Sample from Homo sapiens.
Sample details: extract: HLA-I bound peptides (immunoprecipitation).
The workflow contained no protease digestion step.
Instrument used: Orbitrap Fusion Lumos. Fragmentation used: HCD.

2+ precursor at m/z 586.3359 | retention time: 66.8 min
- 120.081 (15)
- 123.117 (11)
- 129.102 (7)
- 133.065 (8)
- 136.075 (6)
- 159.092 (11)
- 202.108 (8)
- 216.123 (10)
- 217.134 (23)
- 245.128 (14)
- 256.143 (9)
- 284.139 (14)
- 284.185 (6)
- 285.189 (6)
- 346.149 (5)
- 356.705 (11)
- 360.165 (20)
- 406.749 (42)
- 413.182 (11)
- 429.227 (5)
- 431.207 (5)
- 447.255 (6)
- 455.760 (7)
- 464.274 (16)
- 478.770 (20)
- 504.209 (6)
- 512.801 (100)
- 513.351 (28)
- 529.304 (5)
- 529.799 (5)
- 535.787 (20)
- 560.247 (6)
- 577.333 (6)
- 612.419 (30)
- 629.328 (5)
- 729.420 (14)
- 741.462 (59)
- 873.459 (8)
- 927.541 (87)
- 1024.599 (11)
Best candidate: FPWEVPRKL 99%
Calculated monoisotopic mass: 1170.6550 Da
Precursor error: +1.9 ppm
Backbone bonds with an ion: 5 of 8
Source protein: S-adenosylmethionine synthase isoform type-1 (MAT1A, Q00266)
Organism: Homo sapiens
Precursor neutral mass: 1170.657 Da
Order not fixed by the main ion series: P6-L9
Identified fragments:
513.351,y4
612.419,y5
741.462,y6
927.541,y7
464.274,y7^2
1024.599,y8
512.801,y8^2
245.128,b2
431.207,b3
560.247,b4
455.760,y7-NH3^2
217.134,a2
577.333,parent-H2O^2
256.143,int(PW-CO)
284.139,int(PW)
413.182,int(PWE)
120.081,imm(F)
159.092,imm(W)